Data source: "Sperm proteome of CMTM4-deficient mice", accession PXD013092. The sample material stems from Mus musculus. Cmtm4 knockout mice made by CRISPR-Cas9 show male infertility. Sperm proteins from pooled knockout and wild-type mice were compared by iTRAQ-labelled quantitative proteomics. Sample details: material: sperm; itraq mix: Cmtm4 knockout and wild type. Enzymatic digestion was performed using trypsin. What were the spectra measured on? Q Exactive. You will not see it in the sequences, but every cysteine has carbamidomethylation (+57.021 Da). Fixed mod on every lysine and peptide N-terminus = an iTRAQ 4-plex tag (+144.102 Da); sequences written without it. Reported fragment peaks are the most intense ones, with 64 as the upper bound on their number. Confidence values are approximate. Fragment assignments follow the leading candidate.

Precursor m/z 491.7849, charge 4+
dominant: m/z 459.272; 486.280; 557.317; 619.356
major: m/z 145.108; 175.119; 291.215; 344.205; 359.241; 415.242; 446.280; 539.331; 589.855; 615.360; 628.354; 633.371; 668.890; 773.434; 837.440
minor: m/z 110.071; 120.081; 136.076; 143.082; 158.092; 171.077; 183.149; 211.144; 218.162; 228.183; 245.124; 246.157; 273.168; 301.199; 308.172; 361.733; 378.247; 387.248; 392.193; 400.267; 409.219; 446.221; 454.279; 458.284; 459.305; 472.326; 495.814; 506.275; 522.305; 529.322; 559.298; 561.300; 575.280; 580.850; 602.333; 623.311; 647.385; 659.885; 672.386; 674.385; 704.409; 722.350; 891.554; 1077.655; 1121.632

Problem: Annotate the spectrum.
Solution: y1 175.119, y3 409.219, y4 522.305, y5 619.356, y6 891.554, y6^2+ 446.280, y7^2+ 495.814, y8 1077.655, y8^2+ 539.331, y9^2+ 589.855, y10^2+ 633.371, y11^2+ 668.890, y12^2+ 704.409, b1 273.168, b2 344.205, b3 415.242, b4 486.280, b5 557.317, b6 628.354, y1-NH3 158.092, y2-NH3 245.124, y3-NH3 392.193, y5-NH3 602.333, y9-H2O^2+ 580.850, y11-H2O^2+ 659.885, a3 387.248, a4 458.284, a5 529.322, internal-AA 143.082, internal-PI-CO 183.149, internal-PI 211.144, internal-SVK 459.305, imm F 120.081, whole tag 145.108

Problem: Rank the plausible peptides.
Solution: QAAAAAASTSVKPIFSR, very strong

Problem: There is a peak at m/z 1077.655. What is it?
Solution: m/z 1077.655: y8, the last 8 residues (SVKPIFSR), charge 1+.